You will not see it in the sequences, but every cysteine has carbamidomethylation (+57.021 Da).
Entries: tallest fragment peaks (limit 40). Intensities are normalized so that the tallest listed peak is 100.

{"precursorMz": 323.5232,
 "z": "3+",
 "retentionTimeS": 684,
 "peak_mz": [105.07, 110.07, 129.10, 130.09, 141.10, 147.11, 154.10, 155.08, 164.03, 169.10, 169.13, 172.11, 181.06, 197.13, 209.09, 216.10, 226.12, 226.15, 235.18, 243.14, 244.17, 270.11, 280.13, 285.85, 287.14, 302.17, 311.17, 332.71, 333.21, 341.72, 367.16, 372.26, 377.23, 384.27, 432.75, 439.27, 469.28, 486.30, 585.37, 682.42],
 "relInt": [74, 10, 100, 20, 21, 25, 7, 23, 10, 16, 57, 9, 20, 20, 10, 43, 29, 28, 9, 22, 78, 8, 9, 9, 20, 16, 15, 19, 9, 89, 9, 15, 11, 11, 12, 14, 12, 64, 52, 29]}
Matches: {"SQAPVNKPK": "99%"}
PTMs: none
Calculated monoisotopic mass: 967.5451 Da
Error: +2.8 ppm
Bonds covered: 7 of 8
Source protein: Bromodomain-containing protein 3 (BRD3, Q15059)
Residues: 481-489
Taxon: Homo sapiens
Residues the ladder does not order: S1-Q2
Marked peaks:
147.11 → y(1)
244.17 → y(2)
372.26 → y(3)
486.30 → y(4)
585.37 → y(5)
682.42 → y(6)
341.72 → y(6)++
377.23 → y(7)++
216.10 → b(2)
287.14 → b(3)
129.10 → y(1)-H2O
130.09 → y(1)-NH3
226.15 → y(2)-H2O
469.28 → y(4)-NH3
333.21 → y(6)-NH3++
432.75 → y(8)-NH3++
270.11 → b(3)-NH3
367.16 → b(4)-NH3
141.10 → internal AP-CO
169.10 → internal AP
169.13 → internal PV-CO
197.13 → internal PV
243.14 → internal NK
311.17 → internal PVN
439.27 → internal PVNK

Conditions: The sample is from Homo sapiens. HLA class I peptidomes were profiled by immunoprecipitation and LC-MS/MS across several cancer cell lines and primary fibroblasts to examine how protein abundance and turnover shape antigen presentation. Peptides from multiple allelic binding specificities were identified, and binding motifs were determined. Peptide fragmentation: HCD.